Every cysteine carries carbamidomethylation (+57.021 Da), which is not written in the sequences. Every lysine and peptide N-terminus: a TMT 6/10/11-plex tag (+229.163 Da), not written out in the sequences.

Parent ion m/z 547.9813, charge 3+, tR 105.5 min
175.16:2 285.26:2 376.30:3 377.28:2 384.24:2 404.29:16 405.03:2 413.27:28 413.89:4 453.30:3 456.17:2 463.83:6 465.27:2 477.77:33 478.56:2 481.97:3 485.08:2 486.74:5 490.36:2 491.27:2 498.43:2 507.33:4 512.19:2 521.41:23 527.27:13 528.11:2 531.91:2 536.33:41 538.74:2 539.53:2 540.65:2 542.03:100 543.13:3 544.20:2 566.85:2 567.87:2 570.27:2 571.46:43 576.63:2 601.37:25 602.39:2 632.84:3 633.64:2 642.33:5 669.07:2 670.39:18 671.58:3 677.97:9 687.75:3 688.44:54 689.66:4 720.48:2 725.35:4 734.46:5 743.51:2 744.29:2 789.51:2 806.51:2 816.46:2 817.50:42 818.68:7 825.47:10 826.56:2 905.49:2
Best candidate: LLDVFHSGGQALR
Conf.: 0.99
PTMs: only the fixed ones; Monoisotopic mass: 1640.9201 Da; Explained intensity: 81%; Bonds covered: 7 of 12; Source protein: E3 ubiquitin-protein ligase (PAPYR_5673, A0ABQ8UGX6); Protein's organism: Paratrimastix pyriformis; Precursor neutral mass: 1640.922 Da
Peak labels: 542.03 precursor-H2O+++, 688.44 y7, 571.46 b3, 817.50 b5, 536.33 y10++, 477.77 b6++, 413.27 y8++, 601.37 y6, 521.41 b7++, 670.39 b4 or y7-H2O, 404.29 y8-H2O++, 527.27 y10-H2O++ or y5-NH3, 825.47 y8, 677.97 b11++, 818.68 b5 13C, 486.74 y9++, 734.46 b12++, 602.39 y6 13C, 826.56 y8 13C

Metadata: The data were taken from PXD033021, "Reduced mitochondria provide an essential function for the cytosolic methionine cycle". Taxonomy: Paratrimastix pyriformis. Recorded for this sample: material: cells; tmt channels: differential centrifugation subcellular fractions (LOPIT). Proteins were cut into peptides with trypsin. Peptides were fragmented with CID and the spectra were recorded on Orbitrap Fusion. MS2 resolution: low (0.5 m/z tolerance).